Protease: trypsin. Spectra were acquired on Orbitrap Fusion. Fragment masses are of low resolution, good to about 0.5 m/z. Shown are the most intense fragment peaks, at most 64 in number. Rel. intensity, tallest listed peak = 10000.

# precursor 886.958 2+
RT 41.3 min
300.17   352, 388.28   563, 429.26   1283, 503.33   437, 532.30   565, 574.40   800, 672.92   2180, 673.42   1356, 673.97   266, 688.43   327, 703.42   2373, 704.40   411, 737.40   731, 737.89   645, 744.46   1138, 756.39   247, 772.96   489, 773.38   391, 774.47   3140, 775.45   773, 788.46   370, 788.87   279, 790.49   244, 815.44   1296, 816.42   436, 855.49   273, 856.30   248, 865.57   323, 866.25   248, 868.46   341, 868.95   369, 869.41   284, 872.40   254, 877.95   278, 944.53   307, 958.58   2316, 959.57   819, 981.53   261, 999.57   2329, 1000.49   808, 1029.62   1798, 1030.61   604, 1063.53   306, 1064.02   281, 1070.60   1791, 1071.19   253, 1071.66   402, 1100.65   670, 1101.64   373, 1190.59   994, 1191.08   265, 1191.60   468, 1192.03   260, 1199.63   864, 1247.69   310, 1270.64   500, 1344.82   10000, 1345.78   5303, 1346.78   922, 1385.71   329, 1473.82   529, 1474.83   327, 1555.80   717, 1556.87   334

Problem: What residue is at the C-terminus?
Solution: Lysine (K)

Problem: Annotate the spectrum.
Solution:
y(4): 388.28
y(5): 503.33
y(6): 574.40
y(7): 703.42
y(8): 774.47
y(10): 958.58
y(11): 1029.62
y(12): 1100.65
y(13): 1247.69
y(14): 1344.82
y(14)++: 672.92
y(15): 1473.82
y(15)++: 737.40
y(16)++: 772.96
b(3): 300.17
b(4): 429.26
b(6): 673.42
b(7): 744.46
b(8): 815.44
b(10): 999.57
b(11): 1070.60
b(12): 1199.63
b(13): 1270.64
b(14): 1385.71
b(16): 1555.80
y(8)-H2O: 756.39
b(9)-H2O: 868.46
b(10)-H2O: 981.53
y(7) isotope: 704.40
y(8) isotope: 775.45
b(8) isotope: 816.42
y(10) isotope: 959.57
b(10) isotope: 1000.49
y(11) isotope: 1030.61
y(12) isotope: 1101.64
y(14) isotope: 1345.78
y(15) isotope: 1474.83
b(16) isotope: 1556.87

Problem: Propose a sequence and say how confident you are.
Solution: DLAEPFAAALAEADGIAK [99%]